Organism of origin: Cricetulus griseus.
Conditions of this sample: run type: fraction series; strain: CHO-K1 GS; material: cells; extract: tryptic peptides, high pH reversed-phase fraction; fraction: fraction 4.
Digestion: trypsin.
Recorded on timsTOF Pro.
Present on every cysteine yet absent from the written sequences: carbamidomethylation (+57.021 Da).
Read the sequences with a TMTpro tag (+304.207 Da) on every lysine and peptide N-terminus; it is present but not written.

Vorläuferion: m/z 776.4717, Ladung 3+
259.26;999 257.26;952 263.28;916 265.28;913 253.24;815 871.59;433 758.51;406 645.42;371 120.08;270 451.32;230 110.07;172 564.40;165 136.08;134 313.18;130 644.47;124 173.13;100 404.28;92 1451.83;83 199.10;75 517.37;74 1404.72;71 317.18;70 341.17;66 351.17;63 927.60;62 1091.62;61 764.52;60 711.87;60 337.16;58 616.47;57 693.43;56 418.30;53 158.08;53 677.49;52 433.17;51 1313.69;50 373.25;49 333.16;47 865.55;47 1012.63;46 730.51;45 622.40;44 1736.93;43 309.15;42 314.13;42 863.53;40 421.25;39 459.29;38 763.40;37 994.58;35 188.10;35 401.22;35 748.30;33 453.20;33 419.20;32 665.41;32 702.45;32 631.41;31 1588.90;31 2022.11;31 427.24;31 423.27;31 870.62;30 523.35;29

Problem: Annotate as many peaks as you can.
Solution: y1 +K at 451.32, y2 +L at 564.40, y3 +L at 677.49, y4 +S at 764.52, y6 +FT at 1012.63, b1 +V at 404.28, b2 +L at 517.37, b3 +Q at 645.42, b4 +I at 758.51, b5 +I at 871.59, int(PES) at 314.13, F immonium at 120.08

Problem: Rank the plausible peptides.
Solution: VLQIIPESMFTSLLK
Match probability: 99%

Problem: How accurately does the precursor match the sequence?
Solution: Computed m/z 776.4683, giving +4.4 ppm error.